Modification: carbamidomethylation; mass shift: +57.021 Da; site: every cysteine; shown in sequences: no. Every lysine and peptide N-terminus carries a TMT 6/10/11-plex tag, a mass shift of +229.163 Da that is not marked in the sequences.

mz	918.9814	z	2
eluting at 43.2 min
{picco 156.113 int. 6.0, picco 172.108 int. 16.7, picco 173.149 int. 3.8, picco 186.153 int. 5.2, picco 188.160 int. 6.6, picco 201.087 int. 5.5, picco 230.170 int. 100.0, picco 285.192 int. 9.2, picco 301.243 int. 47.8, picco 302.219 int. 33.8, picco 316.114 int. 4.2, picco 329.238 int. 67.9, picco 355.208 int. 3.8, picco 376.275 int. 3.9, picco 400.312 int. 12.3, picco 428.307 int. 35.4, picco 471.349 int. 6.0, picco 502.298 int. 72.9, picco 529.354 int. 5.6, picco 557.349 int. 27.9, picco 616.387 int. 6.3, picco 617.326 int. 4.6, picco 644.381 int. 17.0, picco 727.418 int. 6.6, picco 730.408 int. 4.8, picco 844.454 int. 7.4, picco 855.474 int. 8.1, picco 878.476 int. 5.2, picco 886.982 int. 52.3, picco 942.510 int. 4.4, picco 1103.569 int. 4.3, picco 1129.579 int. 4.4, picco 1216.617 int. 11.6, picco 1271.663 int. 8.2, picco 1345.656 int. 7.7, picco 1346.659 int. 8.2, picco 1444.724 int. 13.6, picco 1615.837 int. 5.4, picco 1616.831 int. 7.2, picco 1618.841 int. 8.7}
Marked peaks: y2 +IR[Methyl] at 302.219, y4 +AE at 502.298, y5 +D at 617.326, y6 +L at 730.408, b1 +V at 329.238, b2 +V at 428.307, b3 +E at 557.349, b4 +S at 644.381, y1-NH3 at 172.108, y2-NH3 at 285.192, y10-CH4SO at 1129.579, y11-CH4SO at 1216.617, y12-CH4SO at 1345.656, y13-CH4SO at 1444.724, b5-CH4SO at 727.418, b6-CH4SO at 855.474, b7-CH4SO at 942.510, b10-CH4SO at 1271.663, a1 at 301.243, a2 at 400.312, a3 at 529.354, a4 at 616.387, p-CH4SO^2+ at 886.982, int. AE at 201.087, int. DAE at 316.114, whole tag at 230.170, y12-CH4SO iso1 at 1346.659
Ranking:
  VVESM[Oxidation]QSTLDAEIR[Methyl] (0.85)
Bonds covered: 8 of 13
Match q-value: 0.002

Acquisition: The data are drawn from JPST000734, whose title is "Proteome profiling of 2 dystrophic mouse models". Derived from Mus musculus. Digestion enzyme: trypsin. Spectra from Q Exactive, fragmentation method HCD.